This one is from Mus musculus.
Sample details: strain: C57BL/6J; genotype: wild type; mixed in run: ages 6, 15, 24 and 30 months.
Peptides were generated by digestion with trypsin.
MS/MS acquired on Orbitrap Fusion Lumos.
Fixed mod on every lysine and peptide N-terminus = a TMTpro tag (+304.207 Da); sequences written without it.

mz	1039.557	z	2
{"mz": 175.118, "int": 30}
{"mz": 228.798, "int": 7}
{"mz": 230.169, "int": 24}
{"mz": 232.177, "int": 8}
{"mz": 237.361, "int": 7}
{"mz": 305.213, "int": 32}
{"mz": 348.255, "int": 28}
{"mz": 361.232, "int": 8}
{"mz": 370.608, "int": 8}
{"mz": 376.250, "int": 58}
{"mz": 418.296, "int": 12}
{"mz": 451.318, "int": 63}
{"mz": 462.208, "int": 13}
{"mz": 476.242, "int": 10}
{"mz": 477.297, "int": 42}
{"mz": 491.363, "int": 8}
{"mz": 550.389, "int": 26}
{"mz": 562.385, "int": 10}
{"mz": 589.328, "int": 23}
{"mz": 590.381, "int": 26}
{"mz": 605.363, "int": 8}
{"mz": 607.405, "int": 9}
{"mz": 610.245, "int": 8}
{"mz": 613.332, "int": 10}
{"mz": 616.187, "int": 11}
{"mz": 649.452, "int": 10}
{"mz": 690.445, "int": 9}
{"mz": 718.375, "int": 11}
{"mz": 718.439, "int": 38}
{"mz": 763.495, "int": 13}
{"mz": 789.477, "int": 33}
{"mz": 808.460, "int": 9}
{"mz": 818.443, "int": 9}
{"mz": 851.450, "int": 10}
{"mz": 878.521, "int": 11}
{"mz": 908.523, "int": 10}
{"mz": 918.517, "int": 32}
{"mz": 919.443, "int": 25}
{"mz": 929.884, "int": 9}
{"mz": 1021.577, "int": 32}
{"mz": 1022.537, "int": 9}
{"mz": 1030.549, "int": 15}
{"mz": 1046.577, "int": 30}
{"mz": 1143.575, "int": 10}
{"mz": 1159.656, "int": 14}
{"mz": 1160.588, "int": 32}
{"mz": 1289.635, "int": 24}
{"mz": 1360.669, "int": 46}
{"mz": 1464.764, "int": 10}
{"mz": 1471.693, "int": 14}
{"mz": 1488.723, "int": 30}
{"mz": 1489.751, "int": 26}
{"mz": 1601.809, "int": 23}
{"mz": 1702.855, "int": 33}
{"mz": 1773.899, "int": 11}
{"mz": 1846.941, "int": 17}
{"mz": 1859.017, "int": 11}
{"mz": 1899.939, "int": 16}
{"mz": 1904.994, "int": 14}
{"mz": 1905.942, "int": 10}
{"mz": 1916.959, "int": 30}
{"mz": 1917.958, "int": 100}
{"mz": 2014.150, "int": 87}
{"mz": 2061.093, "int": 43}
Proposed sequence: ATLQAEQLSNELATER (high, 99%)
PTMs: only the fixed ones; Formula: C81[13C]7H149N23[15N]2O32; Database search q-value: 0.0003; From protein: Myosin-11 (Myh11, O08638); Protein positions: 1762-1777; Taxon: Mus musculus; Measured neutral mass: 2077.099 Da; Residues the ladder does not order: S9-N10, A13-E15
Fragment annotation:
{"mz": 175.118, "int": 30} <y1>
{"mz": 228.798, "int": 7} <n/a>
{"mz": 230.169, "int": 24} <n/a>
{"mz": 232.177, "int": 8} <n/a>
{"mz": 237.361, "int": 7} <n/a>
{"mz": 305.213, "int": 32} <intact tag>
{"mz": 348.255, "int": 28} <a1>
{"mz": 361.232, "int": 8} <n/a>
{"mz": 370.608, "int": 8} <n/a>
{"mz": 376.250, "int": 58} <b1>
{"mz": 418.296, "int": 12} <n/a>
{"mz": 451.318, "int": 63} <n/a>
{"mz": 462.208, "int": 13} <n/a>
{"mz": 476.242, "int": 10} <y4>
{"mz": 477.297, "int": 42} <b2>
{"mz": 491.363, "int": 8} <n/a>
{"mz": 550.389, "int": 26} <n/a>
{"mz": 562.385, "int": 10} <a3>
{"mz": 589.328, "int": 23} <y5>
{"mz": 590.381, "int": 26} <b3>
{"mz": 605.363, "int": 8} <n/a>
{"mz": 607.405, "int": 9} <n/a>
{"mz": 610.245, "int": 8} <n/a>
{"mz": 613.332, "int": 10} <n/a>
{"mz": 616.187, "int": 11} <n/a>
{"mz": 649.452, "int": 10} <n/a>
{"mz": 690.445, "int": 9} <a4>
{"mz": 718.375, "int": 11} <y6>
{"mz": 718.439, "int": 38} <b4>
{"mz": 763.495, "int": 13} <n/a>
{"mz": 789.477, "int": 33} <b5>
{"mz": 808.460, "int": 9} <n/a>
{"mz": 818.443, "int": 9} <n/a>
{"mz": 851.450, "int": 10} <n/a>
{"mz": 878.521, "int": 11} <n/a>
{"mz": 908.523, "int": 10} <n/a>
{"mz": 918.517, "int": 32} <b6>
{"mz": 919.443, "int": 25} <y8>
{"mz": 929.884, "int": 9} <n/a>
{"mz": 1021.577, "int": 32} <n/a>
{"mz": 1022.537, "int": 9} <n/a>
{"mz": 1030.549, "int": 15} <precursor-18^2+>
{"mz": 1046.577, "int": 30} <b7>
{"mz": 1143.575, "int": 10} <n/a>
{"mz": 1159.656, "int": 14} <b8>
{"mz": 1160.588, "int": 32} <y10>
{"mz": 1289.635, "int": 24} <y11>
{"mz": 1360.669, "int": 46} <y12>
{"mz": 1464.764, "int": 10} <n/a>
{"mz": 1471.693, "int": 14} <y13-17>
{"mz": 1488.723, "int": 30} <y13>
{"mz": 1489.751, "int": 26} <n/a>
{"mz": 1601.809, "int": 23} <y14>
{"mz": 1702.855, "int": 33} <y15>
{"mz": 1773.899, "int": 11} <n/a>
{"mz": 1846.941, "int": 17} <n/a>
{"mz": 1859.017, "int": 11} <n/a>
{"mz": 1899.939, "int": 16} <n/a>
{"mz": 1904.994, "int": 14} <n/a>
{"mz": 1905.942, "int": 10} <n/a>
{"mz": 1916.959, "int": 30} <n/a>
{"mz": 1917.958, "int": 100} <n/a>
{"mz": 2014.150, "int": 87} <n/a>
{"mz": 2061.093, "int": 43} <n/a>